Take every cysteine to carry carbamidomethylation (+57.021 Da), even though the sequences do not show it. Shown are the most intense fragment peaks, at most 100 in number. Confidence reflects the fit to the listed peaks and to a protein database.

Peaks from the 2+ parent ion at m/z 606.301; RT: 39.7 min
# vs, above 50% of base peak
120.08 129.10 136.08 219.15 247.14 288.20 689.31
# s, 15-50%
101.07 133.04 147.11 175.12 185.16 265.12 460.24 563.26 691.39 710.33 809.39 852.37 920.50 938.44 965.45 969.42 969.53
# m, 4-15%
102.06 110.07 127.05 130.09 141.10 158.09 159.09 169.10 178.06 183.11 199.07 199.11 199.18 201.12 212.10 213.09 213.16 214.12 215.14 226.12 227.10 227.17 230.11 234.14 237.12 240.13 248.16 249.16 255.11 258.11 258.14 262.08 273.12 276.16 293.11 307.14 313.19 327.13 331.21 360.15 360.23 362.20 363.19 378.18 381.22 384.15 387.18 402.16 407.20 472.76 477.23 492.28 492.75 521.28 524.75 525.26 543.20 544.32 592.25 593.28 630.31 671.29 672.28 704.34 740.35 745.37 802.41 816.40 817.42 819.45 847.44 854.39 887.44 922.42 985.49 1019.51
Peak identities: 102.06 immonium E, 120.08 immonium F, 129.10 y1-18, 130.09 y1-17, 136.08 immonium Y, 147.11 y1, 219.15 a2, 247.14 b2, 258.14 y2-18, 276.16 y2, 327.13 internal PDN, 360.23 b3, 363.19 y3, 477.23 y4, 543.20 internal PDNSE, 592.25 y5, 671.29 y6-18, 672.28 y6-17, 689.31 y6, 852.37 y7, 965.45 y8
Best hit: FVIYPDNSEK 99%
Share of listed intensity explained: 40%; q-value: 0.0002; From protein: UPF0160 protein MYG1, mitochondrial-like (LOC116308081, A0A6P8J2W5); Protein positions: 281-290; Neutral mass: 1210.587 Da; Stretches of unproven order: F1-V2

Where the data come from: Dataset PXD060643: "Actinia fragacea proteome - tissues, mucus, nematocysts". Species: Actinia fragacea. Conditions of this sample: material: nematocysts; extract: SDT buffer protein extract, trypsin digest. Enzyme: trypsin. Spectra were acquired on Q Exactive HF.